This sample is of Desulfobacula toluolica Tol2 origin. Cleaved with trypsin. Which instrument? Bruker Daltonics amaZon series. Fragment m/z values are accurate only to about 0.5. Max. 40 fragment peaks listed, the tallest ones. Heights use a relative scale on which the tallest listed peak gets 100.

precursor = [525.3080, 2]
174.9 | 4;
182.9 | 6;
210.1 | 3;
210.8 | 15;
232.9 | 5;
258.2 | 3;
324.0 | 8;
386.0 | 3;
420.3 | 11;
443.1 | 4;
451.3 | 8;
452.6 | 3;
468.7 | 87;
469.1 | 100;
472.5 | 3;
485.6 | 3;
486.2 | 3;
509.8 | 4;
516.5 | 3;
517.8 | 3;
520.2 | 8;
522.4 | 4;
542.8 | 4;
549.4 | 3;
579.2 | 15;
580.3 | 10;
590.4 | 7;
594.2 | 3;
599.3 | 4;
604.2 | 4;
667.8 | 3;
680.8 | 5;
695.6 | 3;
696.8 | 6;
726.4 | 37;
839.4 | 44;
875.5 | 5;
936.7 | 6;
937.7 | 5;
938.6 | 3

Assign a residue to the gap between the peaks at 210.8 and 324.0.
Gap: 113.2 | Match: leucine or isoleucine (L/I) | Residue mass: 113.1

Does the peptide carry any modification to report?
No modifications to list.

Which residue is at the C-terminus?
The residue is arginine (R).

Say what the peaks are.
y(1)+ 174.9, y(3)+ 451.3, y(4)+ 579.2, y(5)+ 726.4, y(6)+ 839.4, y(6)++ 420.3, y(7)++ 469.1, b(2)+ 210.8, b(3)+ 324.0, b(5)+ 599.3, b(7)+ 875.5

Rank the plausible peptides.
IPIFQYIR, probability 0.99

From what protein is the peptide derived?
RnfC: precicted electron transport complex protein RnfC (rnfC, K0NK53), residues 400 to 407.

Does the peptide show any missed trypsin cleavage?
None.

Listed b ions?
b2, b3, b5 and b7.

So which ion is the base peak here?
The peak at m/z 469.1 is y(7)++: the last 7 residues (PIFQYIR), charge 2+.